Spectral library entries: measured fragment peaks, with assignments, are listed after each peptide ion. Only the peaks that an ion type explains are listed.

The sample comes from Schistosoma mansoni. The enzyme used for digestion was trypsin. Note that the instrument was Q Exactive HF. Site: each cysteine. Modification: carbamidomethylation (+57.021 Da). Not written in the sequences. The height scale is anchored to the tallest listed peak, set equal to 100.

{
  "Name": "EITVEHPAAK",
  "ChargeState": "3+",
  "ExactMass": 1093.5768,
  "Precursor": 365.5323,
  "mzs": [84.045, 84.081, 86.097, 102.055, 110.072, 129.102, 130.086, 147.113, 201.123, 215.138, 218.149, 240.134, 386.239, 523.298, 634.329, 652.341],
  "intensities": [27, 78, 100, 16, 39, 87, 21, 22, 21, 27, 18, 13, 87, 19, 8, 46],
  "label": ["imm(E-H2O)", "imm(K-NH3)", "imm(L/I)", "a1", "imm(H)", "y1-H2O", "y1-NH3", "y1", "y2-NH3", "a2", "y2", "PAA internal", "y4", "y5", "y6-H2O", "y6"]
}
Confidence: 0.99

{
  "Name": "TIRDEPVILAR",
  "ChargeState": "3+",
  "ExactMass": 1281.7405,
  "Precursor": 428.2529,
  "mzs": [102.055, 175.118, 187.144, 197.128, 215.139, 229.129, 246.155, 359.239, 472.323, 486.266, 498.229, 571.395, 587.313, 615.308, 712.359, 783.434, 811.430],
  "intensities": [5, 36, 27, 10, 8, 10, 17, 47, 100, 19, 15, 10, 25, 71, 28, 44, 30],
  "label": ["imm(E)", "y1", "a2", "b2-H2O", "b2", "y2-NH3", "y2", "y3", "y4", "b4", "RDEP internal", "y5", "a5", "b5", "b6", "a7", "b7"]
}
Confidence: 0.99

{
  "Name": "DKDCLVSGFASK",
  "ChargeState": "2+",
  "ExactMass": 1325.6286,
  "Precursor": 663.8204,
  "mzs": [120.081, 129.102, 130.086, 147.112, 216.134, 226.118, 234.144, 244.129, 274.121, 276.065, 292.128, 305.181, 341.146, 359.155, 363.165, 389.148, 452.251, 488.217, 509.271, 519.187, 596.302, 604.277, 632.271, 695.372, 731.344, 808.453, 968.485, 1022.452, 1083.512],
  "intensities": [22, 100, 16, 22, 9, 35, 29, 17, 4, 10, 10, 22, 12, 23, 10, 15, 11, 5, 26, 5, 82, 7, 11, 60, 5, 34, 54, 4, 84],
  "label": ["imm(F)", "y1-H2O", "y1-NH3", "y1", "a2", "b2-H2O", "y2", "b2", "CL internal", "DC internal", "SGF internal", "y3", "b3-H2O", "b3", "SGFA internal", "DCL internal", "y4", "DCLV internal", "y5", "b4", "y6", "a5", "b5", "y7", "b6", "y8", "y9", "b9", "y10"]
}
Confidence: 0.99